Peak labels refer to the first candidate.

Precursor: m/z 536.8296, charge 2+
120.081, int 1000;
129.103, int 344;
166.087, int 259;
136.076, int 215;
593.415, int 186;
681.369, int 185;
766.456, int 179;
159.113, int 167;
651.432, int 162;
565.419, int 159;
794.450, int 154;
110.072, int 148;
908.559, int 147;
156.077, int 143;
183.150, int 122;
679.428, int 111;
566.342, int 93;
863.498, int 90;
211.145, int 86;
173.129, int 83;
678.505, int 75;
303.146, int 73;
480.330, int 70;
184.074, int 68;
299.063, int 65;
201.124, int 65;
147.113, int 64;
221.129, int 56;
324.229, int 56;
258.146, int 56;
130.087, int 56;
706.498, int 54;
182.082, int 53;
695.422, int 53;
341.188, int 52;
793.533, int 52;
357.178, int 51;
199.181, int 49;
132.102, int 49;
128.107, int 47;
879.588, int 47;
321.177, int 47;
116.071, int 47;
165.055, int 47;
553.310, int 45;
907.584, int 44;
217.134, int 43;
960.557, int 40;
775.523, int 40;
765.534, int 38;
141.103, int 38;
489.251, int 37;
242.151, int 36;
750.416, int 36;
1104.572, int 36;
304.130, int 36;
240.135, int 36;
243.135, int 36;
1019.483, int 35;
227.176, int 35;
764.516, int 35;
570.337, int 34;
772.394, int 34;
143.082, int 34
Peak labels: y1 +F (166.087) | b2 +LP (211.145) | b4 +RL (480.330) | b5 +I (593.415) | b6 +I (706.498) | b7 +S (793.533) | b7-H2O (775.523) | a2 (183.150) | a5 (565.419) | a6 (678.505) | a7 (765.534) | Imm-F (120.081)
Peptide: LPRLIISNF (confident)
Modified residues: none | Precursor mass error: +0.5 ppm | Protein: Inactive tyrosine-protein kinase PRAG1 (PRAG1, Q86YV5) | Order taken from the database: L1-P2, R3-L4

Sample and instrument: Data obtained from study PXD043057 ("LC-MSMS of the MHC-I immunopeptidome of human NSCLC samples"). The sample was prepared from Homo sapiens. Recorded for this sample: material: lung tumor tissue; clinical group: non-small cell lung carcinoma; extract: MHC class I immunoprecipitation (W6/32), eluted peptides. The peptides went into the measurement without being digested by a protease. Mass spectrometer used: orbitrap.